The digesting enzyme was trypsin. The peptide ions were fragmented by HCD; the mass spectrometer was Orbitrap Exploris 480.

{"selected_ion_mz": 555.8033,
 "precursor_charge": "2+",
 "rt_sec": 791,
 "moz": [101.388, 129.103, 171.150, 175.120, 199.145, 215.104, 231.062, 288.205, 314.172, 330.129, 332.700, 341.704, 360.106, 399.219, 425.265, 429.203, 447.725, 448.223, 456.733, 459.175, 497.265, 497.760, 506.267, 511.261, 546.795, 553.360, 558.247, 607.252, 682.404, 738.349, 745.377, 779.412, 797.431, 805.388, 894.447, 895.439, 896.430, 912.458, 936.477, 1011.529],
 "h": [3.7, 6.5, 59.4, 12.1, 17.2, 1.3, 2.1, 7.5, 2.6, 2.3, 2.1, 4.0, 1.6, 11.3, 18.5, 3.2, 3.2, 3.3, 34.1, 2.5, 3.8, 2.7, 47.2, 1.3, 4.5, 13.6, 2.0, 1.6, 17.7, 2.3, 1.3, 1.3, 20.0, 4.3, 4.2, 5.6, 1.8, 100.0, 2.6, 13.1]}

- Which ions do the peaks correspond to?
  175.120 = y1 +R | 288.205 = y2 +I | 425.265 = y3 +H | 553.360 = y4 +K | 682.404 = y5 +E | 341.704 = y5^2 | 797.431 = y6 +D | 399.219 = y6^2 | 912.458 = y7 +D | 456.733 = y7^2 | 1011.529 = y8 +V | 506.267 = y8^2 | 199.145 = b2 +VV | 314.172 = b3 +D | 429.203 = b4 +D | 558.247 = b5 +E | 936.477 = b8 +KHI | 332.700 = y5-H2O^2 | 894.447 = y7-H2O | 895.439 = y7-NH3 | 447.725 = y7-H2O^2 | 448.223 = y7-NH3^2 | 497.265 = y8-H2O^2 | 805.388 = b7-H2O | 171.150 = a2 | 546.795 = prec-H2O^2 | 215.104 = internal VD | 231.062 = internal DD | 330.129 = internal VDD | 360.106 = internal DDE | 459.175 = internal VDDE

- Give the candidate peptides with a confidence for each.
  VVDDEKHIR
Estimated probability: 0.99
Other contenders: -

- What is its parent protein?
  Two-component system response regulator (C3Y92_06865, A0A4P6HIJ3, Solidesulfovibrio carbinolicus), residues 7 to 15.

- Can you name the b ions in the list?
  b2, b3, b4, b5 and b8.

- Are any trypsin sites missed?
  It contains 1, located after K6.

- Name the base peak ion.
  The annotation at m/z 912.458 is y7, which stands for the last 7 residues (DDEKHIR), charge 1+.